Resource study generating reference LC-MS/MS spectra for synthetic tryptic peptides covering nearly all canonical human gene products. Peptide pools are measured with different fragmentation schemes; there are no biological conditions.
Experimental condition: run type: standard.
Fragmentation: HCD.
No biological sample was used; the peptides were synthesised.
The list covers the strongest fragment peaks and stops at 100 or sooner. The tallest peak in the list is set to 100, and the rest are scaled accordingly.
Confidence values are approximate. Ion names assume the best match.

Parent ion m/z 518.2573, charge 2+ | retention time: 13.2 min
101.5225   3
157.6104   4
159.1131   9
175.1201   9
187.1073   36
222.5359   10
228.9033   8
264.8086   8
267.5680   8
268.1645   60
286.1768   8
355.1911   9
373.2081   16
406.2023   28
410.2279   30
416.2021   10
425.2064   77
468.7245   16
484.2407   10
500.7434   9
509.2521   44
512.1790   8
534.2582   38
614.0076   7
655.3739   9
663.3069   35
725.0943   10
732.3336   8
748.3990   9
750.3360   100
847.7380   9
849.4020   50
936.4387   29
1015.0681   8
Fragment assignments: y_1 (175.1201); y_4 (406.2023); y_5 (534.2582); y_6 (663.3069); y_7 (750.3360); y_8 (849.4020); y_8^2 (425.2064); y_9 (936.4387); y_9^2 (468.7245); b_2 (187.1073); b_3 (286.1768); b_4 (373.2081); y_7-18 (732.3336); y_8-18^2 (416.2021); b_3-18 (268.1645); b_4-18 (355.1911); b_5-18 (484.2407); a_2 (159.1131); p-18^2 (509.2521)
Suggested sequence: VSVSEQGSSR
Estimated probability: 99%
Elemental formula: C40H70N14O18
Theoretical neutral mass: 1034.4993 Da
Share of listed intensity explained: 81%
Cleavages seen: 7 of 9